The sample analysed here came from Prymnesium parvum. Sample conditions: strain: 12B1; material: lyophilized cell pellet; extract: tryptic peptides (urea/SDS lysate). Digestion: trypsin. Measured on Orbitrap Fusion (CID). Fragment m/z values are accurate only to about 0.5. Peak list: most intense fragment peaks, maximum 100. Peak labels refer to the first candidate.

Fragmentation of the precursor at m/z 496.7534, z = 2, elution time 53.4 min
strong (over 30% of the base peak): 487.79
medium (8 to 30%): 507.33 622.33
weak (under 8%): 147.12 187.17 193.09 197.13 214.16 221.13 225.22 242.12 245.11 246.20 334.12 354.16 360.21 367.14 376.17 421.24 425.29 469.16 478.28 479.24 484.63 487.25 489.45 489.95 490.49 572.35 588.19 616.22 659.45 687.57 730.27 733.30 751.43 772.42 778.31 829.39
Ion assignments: 487.79 precursor-H2O^2+, 622.33 y5, 507.33 y4, 360.21 y3, 751.43 y6, 469.16 b4-NH3, 616.22 b5-NH3, 829.39 b7-NH3, 225.22 b2-NH3, 354.16 b3-NH3, 246.20 y2, 376.17 y6^2+, 242.12 b2, 147.12 y1, 214.16 a2
Best match: QLEDFNVK, 99%
Mods: none | Calculated monoisotopic mass: 991.4975 Da | Share of listed intensity explained: 73% | Bonds covered: 6 of 7 | From protein: dolichyl-diphosphooligosaccharide--protein glycotransferase (AB1Y20_013171, A0AB34IKS8) | Species: Prymnesium parvum | Order taken from the database: Q1-L2